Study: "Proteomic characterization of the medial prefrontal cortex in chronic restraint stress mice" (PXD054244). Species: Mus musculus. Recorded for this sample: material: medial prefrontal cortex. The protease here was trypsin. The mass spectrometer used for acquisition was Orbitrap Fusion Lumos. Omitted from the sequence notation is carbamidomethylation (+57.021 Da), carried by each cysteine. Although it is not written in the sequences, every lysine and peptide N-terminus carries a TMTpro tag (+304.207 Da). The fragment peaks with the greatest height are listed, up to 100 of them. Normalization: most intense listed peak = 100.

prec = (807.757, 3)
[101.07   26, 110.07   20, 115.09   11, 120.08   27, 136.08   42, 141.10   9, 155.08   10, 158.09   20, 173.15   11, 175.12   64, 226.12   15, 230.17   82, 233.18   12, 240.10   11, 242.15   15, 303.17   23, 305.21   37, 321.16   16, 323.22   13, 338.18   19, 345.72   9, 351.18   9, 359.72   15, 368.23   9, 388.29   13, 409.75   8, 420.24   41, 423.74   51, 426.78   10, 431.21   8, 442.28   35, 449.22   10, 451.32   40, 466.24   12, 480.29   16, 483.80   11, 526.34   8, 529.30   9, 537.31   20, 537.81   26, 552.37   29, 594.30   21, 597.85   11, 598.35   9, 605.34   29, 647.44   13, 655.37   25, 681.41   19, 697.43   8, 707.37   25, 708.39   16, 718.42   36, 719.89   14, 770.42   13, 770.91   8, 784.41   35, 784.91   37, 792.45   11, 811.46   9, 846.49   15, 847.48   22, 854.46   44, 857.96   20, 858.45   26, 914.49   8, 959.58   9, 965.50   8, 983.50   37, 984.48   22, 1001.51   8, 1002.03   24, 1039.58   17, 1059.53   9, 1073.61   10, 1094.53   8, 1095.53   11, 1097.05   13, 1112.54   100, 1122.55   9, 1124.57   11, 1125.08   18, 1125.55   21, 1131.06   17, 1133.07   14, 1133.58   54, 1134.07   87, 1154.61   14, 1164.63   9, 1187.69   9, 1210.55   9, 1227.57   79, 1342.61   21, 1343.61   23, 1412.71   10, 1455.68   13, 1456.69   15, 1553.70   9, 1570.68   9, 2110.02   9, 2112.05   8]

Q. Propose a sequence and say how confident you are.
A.
- DKNLDDEEFLQQYR 0.99

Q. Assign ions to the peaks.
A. 1112.54 y8; 1227.57 y9; 175.12 y1; 854.46 y6; 136.08 Imm-Y; 420.24 b1; 784.91 b8++ isotope; 983.50 y7; 305.21 tag ion; 784.41 b8++; 120.08 Imm-F; 101.07 Imm-Q; 655.37 b6++; 1343.61 y10 isotope; 594.30 y4; 1342.61 y10; 158.09 y1-NH3; 338.18 y2; 321.16 y2-NH3; 1456.69 y11 isotope; 719.89 b7++; 1455.68 y11; 466.24 y3; 483.80 b3++; 597.85 b5++; 449.22 y3-NH3; 426.78 b2++; 1210.55 y9-NH3; 1001.51 y13++; 1094.53 y8-H2O; 914.49 b10++; 965.50 y7-H2O

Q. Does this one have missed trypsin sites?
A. The count is 1, after K2.